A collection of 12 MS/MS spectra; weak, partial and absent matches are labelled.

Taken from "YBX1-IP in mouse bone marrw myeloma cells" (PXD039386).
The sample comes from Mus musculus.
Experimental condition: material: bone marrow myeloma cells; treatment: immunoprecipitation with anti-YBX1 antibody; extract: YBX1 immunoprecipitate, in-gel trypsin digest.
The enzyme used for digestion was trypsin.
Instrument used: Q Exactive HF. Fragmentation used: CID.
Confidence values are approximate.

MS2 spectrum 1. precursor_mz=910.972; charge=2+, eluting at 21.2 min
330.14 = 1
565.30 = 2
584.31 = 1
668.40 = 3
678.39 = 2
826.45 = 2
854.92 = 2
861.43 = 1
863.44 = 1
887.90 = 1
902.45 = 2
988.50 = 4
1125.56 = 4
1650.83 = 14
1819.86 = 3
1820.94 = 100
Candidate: VAPDTVIHC(cam)EGEPIKR
Confidence: 90%
Modified residues: carbamidomethylation on C9; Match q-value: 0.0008; Species: Mus musculus
Ions assigned:
| m/z | ion |
|---|---|
| 565.30 | b_6-H2O |
| 678.39 | b_7-H2O |
| 861.43 | y_15 2+ |
| 902.45 | prec-NH3 2+ |
| 988.50 | y_8 |
| 1125.56 | y_9 |
| 1650.83 | y_14 |
| 1820.94 | prec |

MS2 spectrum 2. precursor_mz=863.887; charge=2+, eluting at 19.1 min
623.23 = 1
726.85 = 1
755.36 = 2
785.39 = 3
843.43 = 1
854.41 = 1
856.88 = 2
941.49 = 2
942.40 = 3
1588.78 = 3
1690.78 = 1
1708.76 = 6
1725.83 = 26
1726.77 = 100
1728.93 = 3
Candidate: GC(cam)GSNFYRPGYFSSK
Confidence: 90%
Modified residues: carbamidomethylation on C2; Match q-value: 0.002; Species: Mus musculus
Ions assigned:
| m/z | ion |
|---|---|
| 623.23 | b_6 |
| 726.85 | y_12 2+ |
| 755.36 | y_13 2+ |
| 785.39 | y_7 |
| 941.49 | y_8 |
| 942.40 | b_8 |
| 1726.77 | prec |

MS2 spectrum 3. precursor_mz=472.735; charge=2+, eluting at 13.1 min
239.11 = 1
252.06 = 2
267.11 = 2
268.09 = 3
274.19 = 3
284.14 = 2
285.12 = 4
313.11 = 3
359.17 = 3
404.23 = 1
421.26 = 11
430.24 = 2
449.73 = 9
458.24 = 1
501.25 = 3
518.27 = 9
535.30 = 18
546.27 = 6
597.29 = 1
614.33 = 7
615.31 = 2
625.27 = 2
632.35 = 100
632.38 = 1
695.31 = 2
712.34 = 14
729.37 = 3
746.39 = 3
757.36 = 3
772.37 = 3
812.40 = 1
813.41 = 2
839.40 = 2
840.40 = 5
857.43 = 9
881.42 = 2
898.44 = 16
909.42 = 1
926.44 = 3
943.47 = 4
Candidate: NTN(-nh3)PNFVR
Confidence: 55%
Competing matches: N(-nh3)TNPNFVR (prob. 15%)
Ions assigned (first sequence):
| m/z | ion |
|---|---|
| 274.19 | y_2 |
| 285.12 | a_3 |
| 313.11 | b_3 |
| 359.17 | PNF internal |
| 404.23 | y_3-NH3 |
| 421.26 | y_3 |
| 458.24 | PNFV internal |
| 518.27 | y_4-NH3 |
| 535.30 | y_4 |
| 632.35 | y_5 |
| 712.34 | y_6-NH3 |
| 729.37 | y_6 |
| 812.40 | y_7-H2O |

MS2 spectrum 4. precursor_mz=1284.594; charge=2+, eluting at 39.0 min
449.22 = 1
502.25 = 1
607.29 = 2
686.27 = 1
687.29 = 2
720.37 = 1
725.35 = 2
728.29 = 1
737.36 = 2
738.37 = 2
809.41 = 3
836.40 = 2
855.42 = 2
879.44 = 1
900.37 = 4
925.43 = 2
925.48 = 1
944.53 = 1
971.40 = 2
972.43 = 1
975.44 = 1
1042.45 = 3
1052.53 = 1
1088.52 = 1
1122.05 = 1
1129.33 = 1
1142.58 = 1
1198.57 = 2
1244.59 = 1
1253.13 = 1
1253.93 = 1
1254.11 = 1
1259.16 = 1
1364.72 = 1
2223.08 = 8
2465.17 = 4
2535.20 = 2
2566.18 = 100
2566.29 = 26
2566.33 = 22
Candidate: ESEPGWDVAAPDLLYAEGTAAYSR
Confidence: 90%
Modified residues: none; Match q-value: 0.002; Species: Mus musculus
Ions assigned:
| m/z | ion |
|---|---|
| 686.27 | b_6 |
| 725.35 | y_7 |
| 836.40 | y_8-H2O |
| 900.37 | b_8 |
| 925.43 | y_9 |
| 971.40 | b_9 |
| 1042.45 | b_10 |
| 1088.52 | y_10 |
| 2223.08 | y_21 |

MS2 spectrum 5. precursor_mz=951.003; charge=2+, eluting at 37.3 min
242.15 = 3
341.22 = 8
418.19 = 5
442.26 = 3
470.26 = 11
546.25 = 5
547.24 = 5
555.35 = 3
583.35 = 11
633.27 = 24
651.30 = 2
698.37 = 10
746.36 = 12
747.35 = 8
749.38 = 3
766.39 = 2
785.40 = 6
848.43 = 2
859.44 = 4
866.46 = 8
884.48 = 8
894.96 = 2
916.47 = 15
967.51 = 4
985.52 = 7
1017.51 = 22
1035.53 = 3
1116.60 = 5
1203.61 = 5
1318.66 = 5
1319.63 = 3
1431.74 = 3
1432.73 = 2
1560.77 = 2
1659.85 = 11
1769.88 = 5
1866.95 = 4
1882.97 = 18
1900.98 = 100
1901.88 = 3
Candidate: LQVELDSVTGLLSQS(-h2o)DSK
Confidence: 30%
Competing matches: LQVELDSVTGLLSQSDS(-h2o)K (prob. 30%); LQVELDSVTGLLSQSD(-h2o)SK (prob. 30%)
Species: Mus musculus
Ions assigned (first sequence):
| m/z | ion |
|---|---|
| 242.15 | b_2 |
| 341.22 | b_3 |
| 418.19 | y_4 |
| 470.26 | b_4 |
| 546.25 | y_5 |
| 555.35 | a_5 |
| 583.35 | b_5 |
| 633.27 | y_6 |
| 698.37 | b_6 |
| 746.36 | y_7 |
| 785.40 | b_7 |
| 859.44 | y_8 |
| 866.46 | b_8-H2O |
| 884.48 | b_8 |
| 916.47 | y_9 |
| 967.51 | b_9-H2O |
| 985.52 | b_9 |
| 1017.51 | y_10 |
| 1116.60 | y_11 |
| 1203.61 | y_12 |
| 1318.66 | y_13 |
| 1431.74 | y_14 |
| 1560.77 | y_15 |
| 1659.85 | y_16 |
| 1769.88 | y_17-H2O |
| 1900.98 | prec |

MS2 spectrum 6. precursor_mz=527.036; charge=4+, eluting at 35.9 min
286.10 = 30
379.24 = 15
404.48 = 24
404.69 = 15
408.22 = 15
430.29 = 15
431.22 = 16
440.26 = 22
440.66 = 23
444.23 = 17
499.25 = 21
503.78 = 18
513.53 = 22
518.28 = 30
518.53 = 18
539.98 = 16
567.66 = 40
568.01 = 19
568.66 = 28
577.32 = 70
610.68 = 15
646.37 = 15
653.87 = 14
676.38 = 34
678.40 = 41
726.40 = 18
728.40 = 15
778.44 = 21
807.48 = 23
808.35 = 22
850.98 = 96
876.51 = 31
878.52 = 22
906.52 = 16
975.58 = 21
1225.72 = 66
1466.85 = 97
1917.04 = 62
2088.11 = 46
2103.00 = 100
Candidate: STSESFIQHIVSLVHH(cam)VK
Confidence: 65%
Ions assigned:
| m/z | ion |
|---|---|
| 431.22 | VHH(cam) internal |
| 440.26 | y_3 |
| 567.66 | y_14 3+ |
| 577.32 | y_4 |
| 610.68 | y_15 3+ |
| 676.38 | y_5 |
| 807.48 | y_13 2+ |
| 850.98 | y_14 2+ |
| 876.51 | y_7 |
| 975.58 | y_8 |
| 1225.72 | y_10 |
| 1466.85 | y_12 |
| 1917.04 | y_16 |

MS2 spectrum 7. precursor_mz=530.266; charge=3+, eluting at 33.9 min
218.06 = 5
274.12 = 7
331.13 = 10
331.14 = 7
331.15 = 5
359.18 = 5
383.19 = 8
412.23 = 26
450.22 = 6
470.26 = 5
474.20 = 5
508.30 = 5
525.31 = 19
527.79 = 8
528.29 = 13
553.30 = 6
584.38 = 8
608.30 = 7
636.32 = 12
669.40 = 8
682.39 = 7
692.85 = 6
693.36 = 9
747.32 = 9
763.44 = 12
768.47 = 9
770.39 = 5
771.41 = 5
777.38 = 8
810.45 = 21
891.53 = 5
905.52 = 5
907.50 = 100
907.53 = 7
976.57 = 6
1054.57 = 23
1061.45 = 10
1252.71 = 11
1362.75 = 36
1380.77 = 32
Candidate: GFLGC(cam)FPD(cam)IIGAHK
Confidence: 70%
Ions assigned:
| m/z | ion |
|---|---|
| 218.06 | GC(cam) internal |
| 331.15 | LGC(cam) internal |
| 383.19 | PD(cam)I internal |
| 412.23 | y_4 |
| 525.31 | y_5 |
| 527.79 | y_9 2+ |
| 553.30 | PD(cam)IIG internal |
| 636.32 | y_11 2+ |
| 692.85 | y_12 2+ |
| 810.45 | y_7 |
| 907.50 | y_8 |
| 1054.57 | y_9 |

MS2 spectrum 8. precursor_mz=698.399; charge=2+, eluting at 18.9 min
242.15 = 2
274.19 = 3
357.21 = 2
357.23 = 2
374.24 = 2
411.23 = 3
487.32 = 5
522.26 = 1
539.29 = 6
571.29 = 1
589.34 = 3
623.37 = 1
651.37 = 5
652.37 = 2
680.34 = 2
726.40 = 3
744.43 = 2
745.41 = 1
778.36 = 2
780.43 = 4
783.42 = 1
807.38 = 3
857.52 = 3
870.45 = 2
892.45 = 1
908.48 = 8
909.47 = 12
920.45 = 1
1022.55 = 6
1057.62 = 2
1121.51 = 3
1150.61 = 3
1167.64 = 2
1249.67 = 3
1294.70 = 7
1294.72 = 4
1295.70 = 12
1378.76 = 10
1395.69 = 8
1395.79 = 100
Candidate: KVEAQ(-nh3)LQELQVK
Confidence: 50%
Ions assigned:
| m/z | ion |
|---|---|
| 357.21 | b_3 |
| 374.24 | y_3 |
| 411.23 | b_4-NH3 |
| 487.32 | y_4 |
| 522.26 | b_5-NH3 |
| 539.29 | b_5 |
| 652.37 | b_6 |
| 726.40 | y_6-H2O |
| 744.43 | y_6 |
| 780.43 | b_7 |
| 857.52 | y_7 |
| 892.45 | b_8-NH3 |
| 909.47 | b_8 |
| 1022.55 | b_9 |
| 1150.61 | b_10 |
| 1249.67 | b_11 |
| 1395.79 | prec |

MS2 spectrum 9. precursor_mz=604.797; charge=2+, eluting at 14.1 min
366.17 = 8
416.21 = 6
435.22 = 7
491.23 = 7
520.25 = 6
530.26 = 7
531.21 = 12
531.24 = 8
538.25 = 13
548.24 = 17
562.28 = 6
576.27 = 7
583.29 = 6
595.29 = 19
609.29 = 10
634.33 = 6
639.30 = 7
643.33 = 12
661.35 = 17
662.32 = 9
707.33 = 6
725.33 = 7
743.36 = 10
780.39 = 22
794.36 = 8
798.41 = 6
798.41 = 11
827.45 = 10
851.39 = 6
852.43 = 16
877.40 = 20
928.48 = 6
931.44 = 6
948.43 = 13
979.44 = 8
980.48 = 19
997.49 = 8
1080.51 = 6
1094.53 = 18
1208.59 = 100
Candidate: no peptide assigned

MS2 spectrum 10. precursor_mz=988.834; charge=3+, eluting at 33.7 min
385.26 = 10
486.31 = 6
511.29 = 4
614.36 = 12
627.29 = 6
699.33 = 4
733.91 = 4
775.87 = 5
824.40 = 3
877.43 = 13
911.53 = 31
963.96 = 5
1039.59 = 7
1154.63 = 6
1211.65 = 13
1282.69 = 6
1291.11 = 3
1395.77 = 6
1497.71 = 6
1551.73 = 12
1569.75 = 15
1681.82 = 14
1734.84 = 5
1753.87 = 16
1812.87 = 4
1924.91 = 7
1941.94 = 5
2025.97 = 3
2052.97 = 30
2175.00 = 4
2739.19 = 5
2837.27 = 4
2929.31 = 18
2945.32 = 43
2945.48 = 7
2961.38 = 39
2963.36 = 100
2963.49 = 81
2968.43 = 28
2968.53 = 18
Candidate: FGGEHVPN(deam)SPFQVTALAGDQPTVQTPLR
Confidence: 75%
Competing matches: FGGEHVPNSPFQ(deam)VTALAGDQPTVQTPLR (prob. 10%)
Ions assigned (first sequence):
| m/z | ion |
|---|---|
| 385.26 | y_3 |
| 486.31 | y_4 |
| 511.29 | y_9-H2O 2+ |
| 614.36 | y_5 |
| 627.29 | b_6 |
| 699.33 | b_13 2+ |
| 733.91 | y_14 2+ |
| 877.43 | b_17 2+ |
| 911.53 | y_8 |
| 1039.59 | y_9 |
| 1154.63 | y_10 |
| 1211.65 | y_11 |
| 1282.69 | y_12 |
| 1395.77 | y_13 |
| 1551.73 | b_15-H2O |
| 1569.75 | b_15 |
| 1753.87 | b_17 |

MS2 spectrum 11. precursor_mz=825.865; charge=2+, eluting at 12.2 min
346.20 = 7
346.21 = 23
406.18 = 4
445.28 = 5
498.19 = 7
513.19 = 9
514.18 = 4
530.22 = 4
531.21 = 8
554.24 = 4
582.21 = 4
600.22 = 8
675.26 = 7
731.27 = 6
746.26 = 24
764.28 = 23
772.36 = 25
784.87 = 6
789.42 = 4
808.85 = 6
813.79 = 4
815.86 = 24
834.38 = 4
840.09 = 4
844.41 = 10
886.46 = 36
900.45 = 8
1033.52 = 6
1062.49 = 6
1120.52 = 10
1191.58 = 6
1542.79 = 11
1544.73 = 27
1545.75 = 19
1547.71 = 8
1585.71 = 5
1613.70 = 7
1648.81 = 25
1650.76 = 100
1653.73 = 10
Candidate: N(deam)TDQASM(ox)PENTVAQK
Confidence: 80%
Competing matches: NTDQ(deam)ASM(ox)PENTVAQK (prob. 10%)
Species: Mus musculus
Ions assigned (first sequence):
| m/z | ion |
|---|---|
| 346.21 | y_3 |
| 445.28 | y_4 |
| 513.19 | b_5-H2O |
| 514.18 | b_5-NH3 |
| 531.21 | b_5 |
| 600.22 | b_6-H2O |
| 789.42 | y_7 |
| 886.46 | y_8 |
| 1033.52 | y_9 |
| 1120.52 | y_10 |
| 1191.58 | y_11 |

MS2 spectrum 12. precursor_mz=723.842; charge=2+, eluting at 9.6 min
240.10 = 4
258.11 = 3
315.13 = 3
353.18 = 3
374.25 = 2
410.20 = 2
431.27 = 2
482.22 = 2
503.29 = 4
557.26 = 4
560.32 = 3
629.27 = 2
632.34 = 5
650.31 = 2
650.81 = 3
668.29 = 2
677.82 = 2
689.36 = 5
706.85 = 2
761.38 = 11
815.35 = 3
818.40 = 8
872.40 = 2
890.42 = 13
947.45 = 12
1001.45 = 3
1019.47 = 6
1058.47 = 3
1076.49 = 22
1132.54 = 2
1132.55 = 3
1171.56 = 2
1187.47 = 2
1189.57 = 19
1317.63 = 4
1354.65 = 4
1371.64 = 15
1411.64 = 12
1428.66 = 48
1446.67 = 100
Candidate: EQLE(cam)EEEEAKR
Confidence: 70%
Ions assigned:
| m/z | ion |
|---|---|
| 240.10 | b_2-H2O |
| 258.11 | b_2 |
| 353.18 | b_3-H2O |
| 374.25 | y_3 |
| 503.29 | y_4 |
| 557.26 | b_4 |
| 632.34 | y_5 |
| 650.31 | y_10-H2O 2+ |
| 650.81 | y_10-NH3 2+ |
| 668.29 | b_5-H2O |
| 761.38 | y_6 |
| 815.35 | b_6 |
| 872.40 | y_7-H2O |
| 890.42 | y_7 |
| 1058.47 | y_8-H2O |
| 1076.49 | y_8 |
| 1171.56 | y_9-H2O |
| 1189.57 | y_9 |
| 1317.63 | y_10 |
| 1446.67 | prec |